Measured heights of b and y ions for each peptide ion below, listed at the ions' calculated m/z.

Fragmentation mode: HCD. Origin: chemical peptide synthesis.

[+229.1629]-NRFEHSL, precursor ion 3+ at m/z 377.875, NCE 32
(110.0706, 460) [imm H]
(132.1019, 190) [y1]
(219.1339, 160) [y2]
(250.6608, 110) [b2(2+)]
(324.1950, 50) [b3(2+)]
(344.2131, 30) [b1]
(388.7163, 999) [b4(2+)]
(457.2457, 509) [b5(2+)]
(500.3142, 20) [b2]
(500.7617, 120) [b6(2+)]
(776.4252, 80) [b4]

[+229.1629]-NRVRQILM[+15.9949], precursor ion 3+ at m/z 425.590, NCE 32
(166.0532, 999) [y1]
(250.6608, 222) [b2(2+)]
(279.1373, 185) [y2]
(344.2131, 74) [b1]
(378.2455, 555) [b4(2+)]
(442.2748, 555) [b5(2+)]
(498.8168, 814) [b6(2+)]
(500.3142, 37) [b2]
(555.3589, 925) [b7(2+)]
(775.4495, 74) [y6]

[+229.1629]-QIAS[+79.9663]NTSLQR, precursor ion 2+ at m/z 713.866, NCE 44
(175.1190, 999) [y1]
(303.1775, 110) [y2]
(358.2288, 989) [b1]
(416.2616, 70) [y3]
(471.3128, 460) [b2]
(503.2936, 110) [y4]
(542.3500, 170) [b3]
(604.3413, 50) [y5]
(718.3842, 100) [y6]

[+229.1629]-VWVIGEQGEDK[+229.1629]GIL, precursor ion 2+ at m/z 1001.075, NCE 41
(329.2386, 999) [b1]
(515.3179, 839) [b2]
(614.3864, 529) [b3]
(659.4653, 350) [y4]
(727.4704, 130) [b4]
(774.4922, 70) [y5]
(784.4919, 70) [b5]
(903.5349, 20) [y6]
(913.5345, 60) [b6]
(960.5563, 60) [y7]
(1041.5930, 10) [b7]
(1088.6149, 20) [y8]
(1274.6790, 60) [y10]
(1342.6841, 20) [b10]
(1387.7631, 30) [y11]

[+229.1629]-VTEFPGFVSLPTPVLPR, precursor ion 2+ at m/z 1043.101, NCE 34
(175.1190, 40) [y1]
(272.1717, 190) [y2]
(329.2386, 609) [b1]
(385.2558, 70) [y3]
(430.2863, 240) [b2]
(559.3289, 949) [b3]
(581.3770, 150) [y5]
(682.4246, 20) [y6]
(706.3973, 999) [b4]
(763.9401, 20) [y14(2+)]
(779.4774, 410) [y7]
(803.4501, 40) [b5]
(860.4716, 80) [b6]
(892.5615, 90) [y8]
(979.5935, 220) [y9]
(1007.5400, 170) [b7]
(1078.6619, 130) [y10]
(1106.6084, 140) [b8]
(1193.6404, 130) [b9]
(1225.7303, 40) [y11]
(1282.7518, 100) [y12]
(1306.7245, 180) [b10]
(1379.8046, 909) [y13]
(1504.8250, 30) [b12]
(1526.8729, 210) [y14]
(1655.9155, 70) [y15]
(1700.9460, 10) [b14]
(1756.9633, 150) [y16]
(1814.0302, 10) [b15]

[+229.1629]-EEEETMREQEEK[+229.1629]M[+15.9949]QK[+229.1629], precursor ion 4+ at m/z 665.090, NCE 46
(359.2128, 549) [b1]
(376.2757, 619) [y1]
(488.2554, 659) [b2]
(504.3343, 450) [y2]
(567.7686, 140) [b7(2+)]
(617.2980, 889) [b3]
(632.2899, 40) [b8(2+)]
(746.3406, 999) [b4]
(760.8405, 130) [b10(2+)]
(825.3618, 160) [b11(2+)]
(847.3882, 659) [b5]
(978.4288, 200) [b6]
(1003.9907, 60) [b12(2+)]
(1134.5299, 80) [b7]
(1141.5377, 350) [b14(2+)]
(1649.7162, 50) [b11]

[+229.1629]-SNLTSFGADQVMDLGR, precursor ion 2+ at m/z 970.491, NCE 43
(175.1190, 380) [y1]
(232.1404, 130) [y2]
(317.2022, 270) [b1]
(345.2245, 999) [y3]
(431.2452, 589) [b2]
(460.2514, 60) [y4]
(544.3292, 230) [b3]
(591.2919, 70) [y5]
(645.3769, 270) [b4]
(690.3604, 70) [y6]
(732.4089, 190) [b5]
(818.4189, 240) [y7]
(879.4774, 90) [b6]
(933.4459, 60) [y8]
(936.4988, 80) [b7]
(1122.5629, 90) [b9]
(1250.6215, 60) [b10]